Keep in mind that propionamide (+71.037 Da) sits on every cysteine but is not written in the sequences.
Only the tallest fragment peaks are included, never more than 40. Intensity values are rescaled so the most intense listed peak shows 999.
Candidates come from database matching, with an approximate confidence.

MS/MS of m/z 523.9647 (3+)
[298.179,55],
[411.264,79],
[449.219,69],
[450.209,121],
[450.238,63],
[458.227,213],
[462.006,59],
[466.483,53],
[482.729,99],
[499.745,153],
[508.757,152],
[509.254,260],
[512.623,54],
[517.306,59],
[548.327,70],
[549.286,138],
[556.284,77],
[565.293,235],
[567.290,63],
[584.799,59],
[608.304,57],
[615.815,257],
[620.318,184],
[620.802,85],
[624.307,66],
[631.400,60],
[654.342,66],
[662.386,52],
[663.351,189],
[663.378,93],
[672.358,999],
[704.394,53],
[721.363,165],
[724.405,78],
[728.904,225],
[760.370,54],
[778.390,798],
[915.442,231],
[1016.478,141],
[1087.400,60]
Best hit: LILTLTHGTAVCTR (confidence 0.99)
Molecular formula: C68H120N20O20S
Explained intensity: 73%
Bonds covered: 11 of 13
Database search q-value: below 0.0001
Protein: Fatty acid-binding protein, heart (FABP3, P05413)
Protein's organism: Homo sapiens
Order not fixed by the main ion series: C12-R14
Labelled peaks: y8-H2O^2+ at 449.219, y3 at 450.209, y8^2+ at 458.227, y9-H2O^2+ at 499.745, y9^2+ at 508.757, y4 at 549.286, y10-H2O^2+ at 556.284, y10^2+ at 565.293, y11^2+ at 615.815, y5 at 620.318, y12-H2O^2+ at 663.351, y12^2+ at 672.358, y6 at 721.363, y13^2+ at 728.904, y7-H2O at 760.370, y7 at 778.390, y8 at 915.442, y9 at 1016.478

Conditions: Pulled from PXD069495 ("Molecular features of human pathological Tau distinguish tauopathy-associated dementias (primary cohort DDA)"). Organism(s): Homo sapiens. The sample: material: cerebral cortex; clinical group: chronic traumatic encephalopathy; extract: sarkosyl-insoluble fraction. Digestion of the proteins employed trypsin. For these measurements the instrument was timsTOF Pro.